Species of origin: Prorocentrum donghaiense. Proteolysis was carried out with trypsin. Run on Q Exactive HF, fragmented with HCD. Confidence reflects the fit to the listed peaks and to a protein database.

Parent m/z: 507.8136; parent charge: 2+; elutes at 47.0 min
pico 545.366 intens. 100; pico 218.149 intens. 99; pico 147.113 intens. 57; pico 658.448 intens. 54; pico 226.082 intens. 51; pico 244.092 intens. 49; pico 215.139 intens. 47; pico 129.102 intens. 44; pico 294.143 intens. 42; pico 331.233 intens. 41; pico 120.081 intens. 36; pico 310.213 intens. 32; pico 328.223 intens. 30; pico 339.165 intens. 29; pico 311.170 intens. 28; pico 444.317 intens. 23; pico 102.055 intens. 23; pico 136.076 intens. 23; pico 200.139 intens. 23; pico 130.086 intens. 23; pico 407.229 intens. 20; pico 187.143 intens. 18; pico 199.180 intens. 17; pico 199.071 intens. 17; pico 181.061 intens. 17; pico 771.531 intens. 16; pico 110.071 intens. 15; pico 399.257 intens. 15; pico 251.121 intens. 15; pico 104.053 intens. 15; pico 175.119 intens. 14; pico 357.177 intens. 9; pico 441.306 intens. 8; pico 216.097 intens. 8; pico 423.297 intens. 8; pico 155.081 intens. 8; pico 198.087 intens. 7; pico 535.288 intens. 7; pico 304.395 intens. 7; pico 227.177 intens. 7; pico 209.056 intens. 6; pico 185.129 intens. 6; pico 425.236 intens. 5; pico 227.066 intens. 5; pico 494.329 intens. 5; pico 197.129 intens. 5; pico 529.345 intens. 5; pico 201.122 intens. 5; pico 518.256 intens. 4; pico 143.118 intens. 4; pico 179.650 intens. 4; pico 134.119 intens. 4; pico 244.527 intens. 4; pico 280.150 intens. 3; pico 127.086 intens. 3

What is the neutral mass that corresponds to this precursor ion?
Evaluating 2 × (m/z − 1.00728) gives 1013.613 Da.

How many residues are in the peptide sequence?
It has 9 residues.

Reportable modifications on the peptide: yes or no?
Nope.

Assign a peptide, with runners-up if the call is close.
ENLLTLIAK
How sure: confident, 99%

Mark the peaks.
102.055 a1
129.102 y1-H2O
130.086 y1-NH3
147.113 y1
185.129 IA internal
187.143 LT-CO internal
197.129 LT-H2O internal
199.180 LL-CO internal
200.139 y2-H2O
201.122 y2-NH3
215.139 LT internal
216.097 a2
218.149 y2
226.082 b2-H2O
227.066 b2-NH3
227.177 LL internal
244.092 b2
310.213 LLT-H2O internal
328.223 LLT internal
331.233 y3
339.165 b3-H2O
357.177 b3
399.257 TLIA internal
441.306 LLTL internal
444.317 y4
545.366 y5
658.448 y6
771.531 y7

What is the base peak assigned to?
m/z 545.366 corresponds to y5, i.e. the last 5 residues (TLIAK), charge 1+.

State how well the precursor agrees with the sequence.
Using the theoretical m/z of 507.8133, one obtains an error of +0.5 ppm.

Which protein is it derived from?
Flavodoxin-like domain-containing protein (PCOR1329_LOCUS26939, A0ABN9S8C9, Prorocentrum cordatum), residues 166 to 174.

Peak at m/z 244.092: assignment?
m/z: 244.092 | Ion: b2 | Description: the first 2 residues (EN), charge 1+